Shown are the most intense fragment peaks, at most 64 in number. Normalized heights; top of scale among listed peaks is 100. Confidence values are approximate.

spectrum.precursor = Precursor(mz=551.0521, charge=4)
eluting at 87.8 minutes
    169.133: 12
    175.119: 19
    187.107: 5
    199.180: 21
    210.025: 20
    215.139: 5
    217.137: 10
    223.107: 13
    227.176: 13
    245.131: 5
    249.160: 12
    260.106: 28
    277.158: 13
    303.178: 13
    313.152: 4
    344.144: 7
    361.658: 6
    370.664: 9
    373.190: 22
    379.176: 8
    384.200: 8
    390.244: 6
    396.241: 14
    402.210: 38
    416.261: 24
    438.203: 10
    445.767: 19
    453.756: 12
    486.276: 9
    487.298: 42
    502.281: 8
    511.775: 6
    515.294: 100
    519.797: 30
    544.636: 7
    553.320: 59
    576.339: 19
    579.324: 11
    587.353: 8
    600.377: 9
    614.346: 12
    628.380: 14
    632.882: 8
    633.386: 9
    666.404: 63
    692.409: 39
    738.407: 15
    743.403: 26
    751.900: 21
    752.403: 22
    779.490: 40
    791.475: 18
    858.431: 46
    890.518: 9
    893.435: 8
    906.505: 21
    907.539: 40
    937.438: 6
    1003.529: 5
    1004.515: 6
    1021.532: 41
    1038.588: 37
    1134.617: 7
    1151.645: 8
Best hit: KKDSNNSYLIMQILHLQR
Posterior probability: 0.99
Calculated mass: 2200.1787 Da | Matched intensity: 37% | Protein's organism: Salmo salar | Neutral mass: 2200.179 Da | Stretches of unproven order: K1-Y8
Marked peaks: 666.404 [y5], 553.320 [y4], 907.539 [y7], 779.490 [y6], 1038.588 [y8], 519.797 [y8 2+], 416.261 [y3], 373.190 [IMQ internal], 445.767 [y7-NH3 2+], 576.339 [y9 2+], 175.119 [y1], 303.178 [y2], 486.276 [LIMQ internal], 890.518 [y7-NH3], 633.386 [y10 2+ 13C], 379.176 [b7-NH3 2+], 632.882 [y10 2+], 937.438 [b8], 390.244 [y6 2+], 313.152 [b8 3+]
Probably co-isolated: RSASILDDVLRFEK [z=3] - 402.210 [b4], 515.294 [b5], 579.324 [y4], 628.380 [b6], 692.409 [y5], 743.403 [b7], 791.475 [y6], 858.431 [b8], 906.505 [y7], 1021.532 [y8], 1134.617 [y9]

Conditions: The sample material stems from Salmo salar. The sample: material: blood plasma. Protease: trypsin. Run on Q Exactive.